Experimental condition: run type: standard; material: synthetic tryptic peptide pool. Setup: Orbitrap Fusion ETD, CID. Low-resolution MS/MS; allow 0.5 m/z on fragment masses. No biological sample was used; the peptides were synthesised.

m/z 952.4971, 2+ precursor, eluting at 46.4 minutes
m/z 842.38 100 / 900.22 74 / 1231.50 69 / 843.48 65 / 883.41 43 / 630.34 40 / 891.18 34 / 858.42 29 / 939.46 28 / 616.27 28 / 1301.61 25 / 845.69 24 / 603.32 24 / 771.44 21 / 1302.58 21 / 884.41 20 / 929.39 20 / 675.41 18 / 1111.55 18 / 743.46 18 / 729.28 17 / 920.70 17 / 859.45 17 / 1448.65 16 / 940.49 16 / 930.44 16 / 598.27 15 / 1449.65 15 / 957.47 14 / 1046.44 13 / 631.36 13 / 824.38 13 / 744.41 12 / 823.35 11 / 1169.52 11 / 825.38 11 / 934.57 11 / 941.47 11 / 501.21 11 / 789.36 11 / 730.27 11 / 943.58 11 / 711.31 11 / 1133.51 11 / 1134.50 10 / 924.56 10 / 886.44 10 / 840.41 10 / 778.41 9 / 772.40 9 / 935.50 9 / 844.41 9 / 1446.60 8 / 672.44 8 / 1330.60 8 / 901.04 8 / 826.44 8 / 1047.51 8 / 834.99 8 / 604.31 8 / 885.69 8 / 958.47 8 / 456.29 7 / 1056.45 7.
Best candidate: VDLKFPASVPM[Oxidation]GAQDLIS
Posterior probability: 0.99
Modified residues: oxidation on M11
Calculated mass: 1902.9761 Da
Explained intensity: 36%
Bonds covered: 7 of 17
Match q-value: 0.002
Residues the ladder does not order: V1-D2, L3-K4, P6-A7, P10-I17
Assigned peaks: 1046.44 is y10 | 1133.51 is y11 | 1301.61 is y13 | 1448.65 is y14 | 845.69 is y16²⁺ | 456.29 is b4 | 603.32 is b5 | 771.44 is b7 | 858.42 is b8 | 957.47 is b9 | 900.22 is b17²⁺ | 929.39 is y9-H2O | 840.41 is b8-H2O | 939.46 is b9-H2O | 672.44 is a6 | 743.46 is a7 | 943.58 is parent-H2O²⁺ | 604.31 is b5 M+1 | 772.40 is b7 M+1 | 859.45 is b8 M+1 | 958.47 is b9 M+1 | 1047.51 is y10 M+1 | 1302.58 is y13 M+1 | 1449.65 is y14 M+1